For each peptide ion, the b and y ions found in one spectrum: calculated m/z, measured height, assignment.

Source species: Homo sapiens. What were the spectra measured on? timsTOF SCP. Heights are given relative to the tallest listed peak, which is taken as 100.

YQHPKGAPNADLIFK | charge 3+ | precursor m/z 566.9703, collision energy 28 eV
```
1. 429.19 | 40 <b3>
2. 440.23 | 68 <b8++>
3. 459.26 | 90 <y8++>
4. 520.35 | 47 <y4>
5. 635.38 | 86 <y5>
6. 635.86 | 81 <y12++>
7. 646.82 | 84 <b12++>
8. 703.36 | 100 <b13++>
9. 704.39 | 22 <y13++>
10. 782.39 | 42 <b7>
```

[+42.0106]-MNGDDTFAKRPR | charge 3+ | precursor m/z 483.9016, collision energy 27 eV
```
1. 272.17 | 21 <y2>
2. 288.10 | 29 <b2>
3. 314.21 | 17 <y5++>
4. 387.74 | 40 <y6++>
5. 428.27 | 37 <y3>
6. 438.26 | 68 <y7++>
7. 495.78 | 94 <y8++>
8. 553.29 | 33 <y9++>
9. 556.37 | 23 <y4>
10. 581.80 | 100 <y10++>
11. 627.40 | 24 <y5>
12. 638.82 | 54 <y11++>
13. 774.47 | 4 <y6>
```

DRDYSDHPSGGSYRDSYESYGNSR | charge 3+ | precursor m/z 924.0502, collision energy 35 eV
```
1. 387.16 | 74 <b3>
2. 637.26 | 59 <b5>
3. 683.31 | 49 <y6>
4. 752.28 | 100 <b6>
5. 889.34 | 37 <b7>
6. 892.88 | 88 <y16++>
```

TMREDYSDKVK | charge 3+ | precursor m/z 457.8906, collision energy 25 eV
```
1. 246.18 | 9 <y2>
2. 288.67 | 35 <y5++>
3. 317.14 | 22 <b5++>
4. 370.20 | 33 <y6++>
5. 374.28 | 8 <y3>
6. 389.20 | 20 <b3>
7. 489.30 | 54 <y4>
8. 518.24 | 43 <b4>
9. 570.29 | 17 <y9++>
10. 576.34 | 100 <y5>
11. 633.27 | 73 <b5>
12. 635.81 | 51 <y10++>
13. 739.40 | 20 <y6>
14. 796.33 | 20 <b6>
15. 883.36 | 13 <b7>
16. 983.47 | 10 <y8>
17. 998.39 | 4 <b8>
```

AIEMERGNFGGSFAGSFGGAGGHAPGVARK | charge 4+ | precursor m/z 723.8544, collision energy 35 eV
```
1. 314.17 | 43 <b3>
2. 475.27 | 40 <y10++>
3. 510.79 | 53 <y11++>
4. 539.30 | 38 <y12++>
5. 567.81 | 51 <y13++>
6. 627.39 | 100 <y6>
7. 641.34 | 41 <y14++>
8. 684.86 | 39 <y15++>
9. 698.43 | 57 <y7>
10. 713.37 | 88 <y16++>
11. 730.36 | 65 <b6>
12. 748.89 | 52 <y17++>
13. 787.38 | 17 <b7>
14. 822.42 | 21 <y18++>
15. 835.49 | 14 <y8>
16. 892.51 | 25 <y9>
17. 894.45 | 41 <y20++>
18. 901.42 | 26 <b8>
19. 949.53 | 27 <y10>
20. 996.50 | 40 <y22++>
21. 1020.57 | 38 <y11>
22. 1048.49 | 21 <b9>
23. 1077.59 | 7 <y12>
24. 1134.61 | 30 <y13>
25. 1249.56 | 14 <b12>
```

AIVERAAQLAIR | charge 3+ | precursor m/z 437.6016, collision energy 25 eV
```
1. 288.20 | 41 <y2>
2. 320.69 | 46 <b6++>
3. 359.24 | 45 <y3>
4. 449.78 | 54 <y8++>
5. 472.32 | 61 <y4>
6. 514.30 | 42 <y9++>
7. 563.84 | 100 <y10++>
8. 600.38 | 37 <y5>
9. 620.38 | 46 <y11++>
10. 671.42 | 30 <y6>
11. 711.41 | 25 <b7>
12. 742.46 | 17 <y7>
13. 839.47 | 25 <b8>
14. 952.56 | 32 <b9>
```

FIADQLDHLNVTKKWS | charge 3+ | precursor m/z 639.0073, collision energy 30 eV
```
1. 261.16 | 53 <b2>
2. 292.13 | 23 <y2>
3. 332.20 | 27 <b3>
4. 420.22 | 90 <y3>
5. 447.22 | 26 <b4>
6. 527.27 | 41 <b9++>
7. 548.32 | 35 <y4>
8. 556.81 | 43 <y9++>
9. 614.33 | 46 <y10++>
10. 649.37 | 35 <y5>
11. 670.87 | 54 <y11++>
12. 688.37 | 26 <b6>
13. 734.90 | 26 <y12++>
14. 748.44 | 12 <y6>
15. 792.41 | 38 <y13++>
16. 803.39 | 5 <b7>
17. 827.93 | 100 <y14++>
18. 862.48 | 31 <y7>
19. 884.47 | 77 <y15++>
20. 940.45 | 5 <b8>
21. 1112.62 | 10 <y9>
```

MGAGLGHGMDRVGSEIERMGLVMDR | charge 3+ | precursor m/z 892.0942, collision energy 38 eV
```
1. 317.13 | 100 <b4>
2. 487.23 | 72 <b6>
3. 489.25 | 77 <y8++>
4. 520.25 | 72 <y4>
5. 610.32 | 75 <y10++>
6. 633.34 | 24 <y5>
7. 681.31 | 39 <b8>
8. 690.36 | 78 <y6>
9. 784.87 | 40 <b16++>
10. 874.45 | 94 <y15++>
11. 927.38 | 52 <b10>
```